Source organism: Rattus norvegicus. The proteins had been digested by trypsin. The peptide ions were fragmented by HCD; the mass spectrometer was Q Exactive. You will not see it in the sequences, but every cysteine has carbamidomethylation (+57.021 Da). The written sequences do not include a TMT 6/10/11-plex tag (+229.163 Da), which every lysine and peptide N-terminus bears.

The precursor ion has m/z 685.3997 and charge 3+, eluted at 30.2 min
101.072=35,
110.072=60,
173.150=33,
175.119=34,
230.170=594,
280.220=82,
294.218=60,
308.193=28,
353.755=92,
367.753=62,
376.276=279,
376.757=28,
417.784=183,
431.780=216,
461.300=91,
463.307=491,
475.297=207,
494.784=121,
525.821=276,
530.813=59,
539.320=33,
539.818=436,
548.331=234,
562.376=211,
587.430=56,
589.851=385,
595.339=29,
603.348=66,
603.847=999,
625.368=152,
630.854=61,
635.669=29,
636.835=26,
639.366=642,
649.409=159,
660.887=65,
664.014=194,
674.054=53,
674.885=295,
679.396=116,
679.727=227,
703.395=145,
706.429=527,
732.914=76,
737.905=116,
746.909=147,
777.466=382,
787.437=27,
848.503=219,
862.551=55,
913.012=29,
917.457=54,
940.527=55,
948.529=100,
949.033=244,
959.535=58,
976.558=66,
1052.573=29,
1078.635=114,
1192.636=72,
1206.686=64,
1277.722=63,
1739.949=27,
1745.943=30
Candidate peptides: {"KFQSEQAAGSVSK": 0.99}
Calculated monoisotopic mass: 2053.1776 Da | Error: -0.2 ppm | Intensity explained: 71% | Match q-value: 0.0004
Labelled peaks:
- y1, 376.28
- y2, 463.31
- y3, 562.38
- y4, 649.41
- y5, 706.43
- y6, 777.47
- y7, 848.50
- y8, 976.56
- y10, 1192.64
- b1, 587.43
- b1++, 294.22
- b2++, 367.75
- b3, 862.55
- b3++, 431.78
- b4++, 475.30
- b5, 1078.64
- b5++, 539.82
- b6, 1206.69
- b6++, 603.85
- b7, 1277.72
- b7++, 639.37
- b8++, 674.89
- b9++, 703.40
- b10++, 746.91
- y8-NH3, 959.54
- b5-H2O++, 530.81
- b6-NH3++, 595.34
- b7-NH3++, 630.85
- b10-H2O++, 737.91
- b11-H2O++, 787.44
- precursor-H2O+++, 679.40
- precursor-NH3+++, 679.73
- imm(Q), 101.07
- intact tag, 230.17